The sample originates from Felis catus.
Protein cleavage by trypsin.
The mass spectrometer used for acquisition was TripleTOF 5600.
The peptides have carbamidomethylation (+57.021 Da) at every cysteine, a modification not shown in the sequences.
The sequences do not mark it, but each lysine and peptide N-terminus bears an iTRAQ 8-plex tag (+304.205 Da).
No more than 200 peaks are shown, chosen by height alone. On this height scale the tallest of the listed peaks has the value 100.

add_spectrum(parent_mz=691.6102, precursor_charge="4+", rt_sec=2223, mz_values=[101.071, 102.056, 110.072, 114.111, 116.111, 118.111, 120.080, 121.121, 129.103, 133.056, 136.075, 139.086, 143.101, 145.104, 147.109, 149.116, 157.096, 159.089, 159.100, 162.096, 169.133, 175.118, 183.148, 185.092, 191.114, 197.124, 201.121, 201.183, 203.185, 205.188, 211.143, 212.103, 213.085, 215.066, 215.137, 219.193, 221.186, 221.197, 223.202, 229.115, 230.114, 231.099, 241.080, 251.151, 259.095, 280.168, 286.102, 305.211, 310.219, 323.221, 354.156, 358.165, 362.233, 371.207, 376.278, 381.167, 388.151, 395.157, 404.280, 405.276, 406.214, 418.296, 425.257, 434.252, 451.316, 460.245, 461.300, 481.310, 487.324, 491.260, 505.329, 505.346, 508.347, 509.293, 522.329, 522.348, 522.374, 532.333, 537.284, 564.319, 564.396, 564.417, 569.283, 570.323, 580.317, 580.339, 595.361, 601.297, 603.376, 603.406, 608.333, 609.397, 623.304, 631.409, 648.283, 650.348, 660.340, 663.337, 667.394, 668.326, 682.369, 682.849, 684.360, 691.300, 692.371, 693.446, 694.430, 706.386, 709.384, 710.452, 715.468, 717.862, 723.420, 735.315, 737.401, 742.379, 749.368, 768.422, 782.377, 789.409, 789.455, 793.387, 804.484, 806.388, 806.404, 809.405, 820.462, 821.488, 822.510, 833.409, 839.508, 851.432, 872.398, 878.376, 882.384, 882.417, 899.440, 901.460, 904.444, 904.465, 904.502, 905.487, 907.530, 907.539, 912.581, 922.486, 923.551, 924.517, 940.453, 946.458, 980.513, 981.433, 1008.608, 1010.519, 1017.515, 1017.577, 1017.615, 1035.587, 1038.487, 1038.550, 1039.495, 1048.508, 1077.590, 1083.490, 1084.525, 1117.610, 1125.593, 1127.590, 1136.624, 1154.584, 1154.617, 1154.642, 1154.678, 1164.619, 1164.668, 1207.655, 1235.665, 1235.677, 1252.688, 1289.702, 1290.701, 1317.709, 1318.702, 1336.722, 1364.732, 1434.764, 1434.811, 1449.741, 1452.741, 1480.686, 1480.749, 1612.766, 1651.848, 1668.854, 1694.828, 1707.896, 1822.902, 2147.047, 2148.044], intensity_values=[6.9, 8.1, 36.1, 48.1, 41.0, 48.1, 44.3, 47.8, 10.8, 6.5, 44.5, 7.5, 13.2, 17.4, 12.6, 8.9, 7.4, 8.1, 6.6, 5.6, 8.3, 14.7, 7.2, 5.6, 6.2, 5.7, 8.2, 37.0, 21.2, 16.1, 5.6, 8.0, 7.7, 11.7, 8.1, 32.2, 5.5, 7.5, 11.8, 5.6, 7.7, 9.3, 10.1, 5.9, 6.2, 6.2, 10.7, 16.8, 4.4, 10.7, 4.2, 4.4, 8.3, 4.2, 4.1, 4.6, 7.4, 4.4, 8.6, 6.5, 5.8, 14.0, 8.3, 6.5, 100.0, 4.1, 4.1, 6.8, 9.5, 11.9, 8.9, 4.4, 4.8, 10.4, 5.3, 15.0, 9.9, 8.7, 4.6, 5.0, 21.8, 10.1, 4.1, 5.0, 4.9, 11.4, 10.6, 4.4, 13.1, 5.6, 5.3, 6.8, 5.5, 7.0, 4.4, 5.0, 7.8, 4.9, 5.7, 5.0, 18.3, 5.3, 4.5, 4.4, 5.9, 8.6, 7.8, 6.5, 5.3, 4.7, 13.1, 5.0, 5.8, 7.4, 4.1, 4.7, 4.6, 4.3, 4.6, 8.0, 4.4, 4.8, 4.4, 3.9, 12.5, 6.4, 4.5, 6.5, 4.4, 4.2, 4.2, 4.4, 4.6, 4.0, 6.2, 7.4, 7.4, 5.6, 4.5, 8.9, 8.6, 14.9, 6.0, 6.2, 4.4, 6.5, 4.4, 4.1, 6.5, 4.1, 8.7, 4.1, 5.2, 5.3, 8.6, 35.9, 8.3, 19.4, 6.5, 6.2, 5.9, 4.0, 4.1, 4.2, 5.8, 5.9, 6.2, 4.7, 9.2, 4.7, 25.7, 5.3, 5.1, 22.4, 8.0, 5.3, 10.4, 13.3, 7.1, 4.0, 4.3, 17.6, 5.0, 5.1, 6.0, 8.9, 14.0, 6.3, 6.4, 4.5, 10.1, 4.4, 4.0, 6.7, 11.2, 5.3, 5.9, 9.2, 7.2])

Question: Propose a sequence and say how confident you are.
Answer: INAWDLHYYMTQTEELK (99%)

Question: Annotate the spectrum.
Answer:
| m/z | ion |
|---|---|
| 101.071 | imm. Q |
| 102.056 | imm. E |
| 110.072 | imm. H |
| 114.111 | reporter |
| 116.111 | reporter |
| 118.111 | reporter |
| 121.121 | reporter |
| 136.075 | imm. Y |
| 159.089 | imm. W |
| 305.211 | cleaved tag |
| 418.296 | b1 |
| 451.316 | y1 |
| 532.333 | b2 |
| 564.396 | y2 |
| 603.376 | b3 |
| 650.348 | b8-H2O^2+ |
| 693.446 | y3 |
| 789.455 | b4 |
| 804.484 | y4-H2O |
| 806.404 | b10^2+ |
| 904.465 | b5 |
| 923.551 | y5 |
| 1017.577 | b6 |
| 1136.624 | b7-H2O |
| 1154.617 | b7 |
| 1317.709 | b8 |
| 1318.702 | b8 13C |
| 1480.749 | b9 |
| 1694.828 | b11-H2O |
| 1822.902 | b12-H2O |

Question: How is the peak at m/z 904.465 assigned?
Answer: The signal at m/z 904.465 is annotated b5: the first 5 residues (INAWD), charge 1+.

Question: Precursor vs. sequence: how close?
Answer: The calculated m/z equals 691.6123; accordingly, the error equals -3.0 ppm.